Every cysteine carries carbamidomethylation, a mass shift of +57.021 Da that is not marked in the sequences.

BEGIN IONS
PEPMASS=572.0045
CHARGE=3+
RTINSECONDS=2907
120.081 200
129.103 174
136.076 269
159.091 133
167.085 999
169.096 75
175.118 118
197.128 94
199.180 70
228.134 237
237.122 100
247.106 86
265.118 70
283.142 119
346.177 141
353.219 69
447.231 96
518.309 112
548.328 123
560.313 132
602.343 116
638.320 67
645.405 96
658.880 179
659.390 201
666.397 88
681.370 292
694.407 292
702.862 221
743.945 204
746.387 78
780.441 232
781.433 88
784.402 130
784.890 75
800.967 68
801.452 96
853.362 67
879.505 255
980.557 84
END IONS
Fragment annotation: 169.096 -> y2^2+; 602.343 -> y11^2+; 658.880 -> y12^2+; 694.407 -> y13^2+; 743.945 -> y14^2+; 800.967 -> y15^2+; 228.134 -> b2; 129.103 -> y1-H2O; 159.091 -> imm W
Candidate sequences:
* LNVAIVRPSIVGASW(+3.99)K [0.35]
* none of these [0.65]
Observed mass: 1712.992 Da

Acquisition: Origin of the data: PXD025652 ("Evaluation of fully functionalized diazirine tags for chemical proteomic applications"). The sample derives from Homo sapiens. The protease used was trypsin. Run on Orbitrap Fusion Lumos, fragmented with HCD.